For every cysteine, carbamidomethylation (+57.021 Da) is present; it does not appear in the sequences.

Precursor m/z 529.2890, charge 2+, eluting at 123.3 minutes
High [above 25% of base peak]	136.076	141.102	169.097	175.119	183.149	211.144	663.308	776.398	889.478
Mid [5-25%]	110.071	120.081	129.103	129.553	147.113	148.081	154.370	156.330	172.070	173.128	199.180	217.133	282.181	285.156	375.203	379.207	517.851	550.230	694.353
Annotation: 175.119 y1, 550.230 y4, 663.308 y5, 776.398 y6, 889.478 y7, 169.097 b2, 282.181 b3, 141.102 a2, 183.149 int. PI-CO, 211.144 int. PI
Match: APIILDMER
Conf.: 50%
Other contenders: APIIIDMER, 50%
Mass alone cannot separate the I and L versions.
Precursor neutral mass: 1056.563 Da

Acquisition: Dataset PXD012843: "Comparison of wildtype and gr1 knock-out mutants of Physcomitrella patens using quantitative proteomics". The biological material was derived from Physcomitrium patens. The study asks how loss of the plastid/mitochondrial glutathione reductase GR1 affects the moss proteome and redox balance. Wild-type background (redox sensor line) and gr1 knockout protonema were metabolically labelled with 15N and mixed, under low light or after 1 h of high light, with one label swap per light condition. Proteolytic enzyme: trypsin. Fragment spectra were generated by HCD and measured on Q Exactive.